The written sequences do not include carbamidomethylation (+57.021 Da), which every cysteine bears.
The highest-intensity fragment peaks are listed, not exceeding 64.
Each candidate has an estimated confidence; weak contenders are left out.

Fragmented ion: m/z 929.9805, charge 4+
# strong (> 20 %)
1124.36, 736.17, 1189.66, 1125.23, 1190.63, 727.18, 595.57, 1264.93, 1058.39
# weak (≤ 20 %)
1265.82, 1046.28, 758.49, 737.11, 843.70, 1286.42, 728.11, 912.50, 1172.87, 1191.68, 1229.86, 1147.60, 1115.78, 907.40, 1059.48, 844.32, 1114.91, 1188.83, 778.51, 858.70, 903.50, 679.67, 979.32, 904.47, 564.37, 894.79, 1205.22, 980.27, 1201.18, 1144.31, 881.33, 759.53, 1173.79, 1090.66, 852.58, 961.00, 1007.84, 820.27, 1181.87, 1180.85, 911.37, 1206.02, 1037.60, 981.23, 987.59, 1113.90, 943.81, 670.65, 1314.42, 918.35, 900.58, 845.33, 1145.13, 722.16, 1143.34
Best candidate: KASQNTIEAFGPLLPEFLGGSADLAPSNLTLWSGSK, probable, 90%
Chemical formula: C168H262N42O53
Calculated monoisotopic mass: 3715.9097 Da
Mass error: -4.5 ppm
Share of listed intensity explained: 37%
Residues whose order the peaks leave open: K1-F10, P12-L13, P15-L18, G20-D23, L24-A25, P26-L29, T30-L31, W32-K36
Matched peaks:
* 564.37 = y5
* 736.17 = b14++
* 778.51 = y7
* 979.32 = b18++
* 1007.84 = b19++
* 1090.66 = b10
* 1124.36 = y22++
* 1147.60 = b11
* 1172.87 = b23++
* 1180.85 = y23++
* 1189.66 = y11
* 1190.63 = y11 isotope
* 1264.93 = b25++
* 1314.42 = y26++

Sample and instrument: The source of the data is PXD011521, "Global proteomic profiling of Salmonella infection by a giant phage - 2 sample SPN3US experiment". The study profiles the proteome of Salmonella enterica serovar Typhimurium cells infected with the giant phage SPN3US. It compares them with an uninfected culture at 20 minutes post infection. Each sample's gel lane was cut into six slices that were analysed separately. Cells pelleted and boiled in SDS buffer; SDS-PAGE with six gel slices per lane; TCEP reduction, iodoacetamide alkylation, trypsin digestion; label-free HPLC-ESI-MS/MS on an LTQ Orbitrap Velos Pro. The digestion used trypsin. Measured on LTQ Orbitrap Velos. Fragment tolerance: 0.5 m/z.